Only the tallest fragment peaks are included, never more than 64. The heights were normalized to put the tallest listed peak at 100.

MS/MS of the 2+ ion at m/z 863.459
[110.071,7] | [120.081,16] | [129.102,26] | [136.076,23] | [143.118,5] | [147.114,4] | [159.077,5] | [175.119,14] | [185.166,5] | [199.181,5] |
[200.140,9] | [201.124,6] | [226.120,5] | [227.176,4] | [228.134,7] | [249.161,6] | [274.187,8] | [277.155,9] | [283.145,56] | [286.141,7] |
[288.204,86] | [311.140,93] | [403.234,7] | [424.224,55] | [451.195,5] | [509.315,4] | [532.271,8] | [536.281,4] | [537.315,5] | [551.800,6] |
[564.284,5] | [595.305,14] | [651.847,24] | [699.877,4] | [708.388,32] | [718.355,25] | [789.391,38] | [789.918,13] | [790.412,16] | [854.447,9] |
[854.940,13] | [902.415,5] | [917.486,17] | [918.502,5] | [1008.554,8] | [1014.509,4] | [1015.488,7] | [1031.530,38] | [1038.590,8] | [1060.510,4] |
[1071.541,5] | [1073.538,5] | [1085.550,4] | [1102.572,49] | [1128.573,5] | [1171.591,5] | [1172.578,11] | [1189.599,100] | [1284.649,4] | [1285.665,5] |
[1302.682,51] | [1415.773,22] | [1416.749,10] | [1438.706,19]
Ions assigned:
| m/z | ion |
|---|---|
| 175.12 | y1+ +R |
| 288.20 | y2+ +L |
| 403.23 | y3+ +D |
| 532.27 | y4+ +E |
| 718.36 | y5+ +W |
| 789.39 | y6+ +A |
| 917.49 | y7+ +K |
| 1031.53 | y8+ +N |
| 1102.57 | y9+ +A |
| 1189.60 | y10+ +S |
| 595.31 | y10++ |
| 1302.68 | y11+ +L |
| 651.85 | y11++ |
| 1415.77 | y12+ +L |
| 708.39 | y12++ |
| 789.92 | y13++ +Y |
| 311.14 | b2+ +FY |
| 424.22 | b3+ +L |
| 1008.55 | b9+ |
| 1438.71 | b12+ +WED |
| 1014.51 | y8-NH3+ |
| 1085.55 | y9-NH3+ |
| 1171.59 | y10-H2O+ |
| 1172.58 | y10-NH3+ |
| 1285.67 | y11-NH3+ |
| 699.88 | y12-NH3++ |
| 283.15 | a2+ |
| 854.45 | p-H2O++ |
| 854.94 | p-NH3++ |
| 159.08 | internal SA |
| 199.18 | internal LL-CO |
| 200.14 | internal KA |
| 201.12 | internal LS |
| 227.18 | internal LL |
| 249.16 | internal YL-CO |
| 277.16 | internal YL |
| 120.08 | F immonium |
| 136.08 | Y immonium |
Putative IDs: {"FYLLSANKAWEDLR": "99%"}
Modified residues: none
Explained intensity: 84%
Bonds covered: 13 of 13
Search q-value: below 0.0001
Protein: Isoleucine--tRNA ligase (ileS, Q6LX78)
Position in protein: 623-636

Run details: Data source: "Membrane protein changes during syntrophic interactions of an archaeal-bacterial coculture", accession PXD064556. The study covers Nitratidesulfovibrio vulgaris str. Hildenborough and Methanococcus maripaludis S2. Sample conditions: treatment: monoculture; material: whole cells; medium: CCMA medium, anaerobic, 37 °C; time: stationary phase. Proteins were proteolysed with trypsin. Precursors were fragmented using HCD; instrument: Orbitrap Exploris 480.